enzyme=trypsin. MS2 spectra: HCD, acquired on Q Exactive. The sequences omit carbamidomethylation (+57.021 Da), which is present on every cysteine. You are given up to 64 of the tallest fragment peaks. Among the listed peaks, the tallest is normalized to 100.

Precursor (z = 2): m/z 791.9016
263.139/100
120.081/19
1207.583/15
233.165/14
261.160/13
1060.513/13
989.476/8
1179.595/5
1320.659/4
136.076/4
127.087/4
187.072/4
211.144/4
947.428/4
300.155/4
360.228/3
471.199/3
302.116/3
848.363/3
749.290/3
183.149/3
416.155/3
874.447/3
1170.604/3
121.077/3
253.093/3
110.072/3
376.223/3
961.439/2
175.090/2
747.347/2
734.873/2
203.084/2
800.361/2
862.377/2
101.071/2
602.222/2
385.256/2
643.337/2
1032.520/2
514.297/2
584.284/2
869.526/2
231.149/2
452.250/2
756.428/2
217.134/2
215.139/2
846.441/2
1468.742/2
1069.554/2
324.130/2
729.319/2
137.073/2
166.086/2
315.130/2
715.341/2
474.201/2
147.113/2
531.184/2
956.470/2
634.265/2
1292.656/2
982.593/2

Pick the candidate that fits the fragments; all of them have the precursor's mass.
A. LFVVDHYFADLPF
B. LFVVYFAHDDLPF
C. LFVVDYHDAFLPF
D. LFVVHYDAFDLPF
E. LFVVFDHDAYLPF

C, namely LFVVDYHDAFLPF.

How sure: 99%
Marked peaks: 110.072 = imm H; 120.081 = imm F; 136.076 = imm Y; 166.086 = y_1; 183.149 = int LP-CO; 187.072 = int DA; 211.144 = int LP; 233.165 = a_2; 253.093 = int HD; 261.160 = b_2; 263.139 = y_2; 324.130 = int HDA; 360.228 = b_3; 376.223 = y_3; 416.155 = int DYH; 471.199 = int HDAF; 531.184 = int DYHD; 874.447 = b_7; 989.476 = b_8; 1032.520 = a_9; 1060.513 = b_9; 1207.583 = b_10; 1320.659 = b_11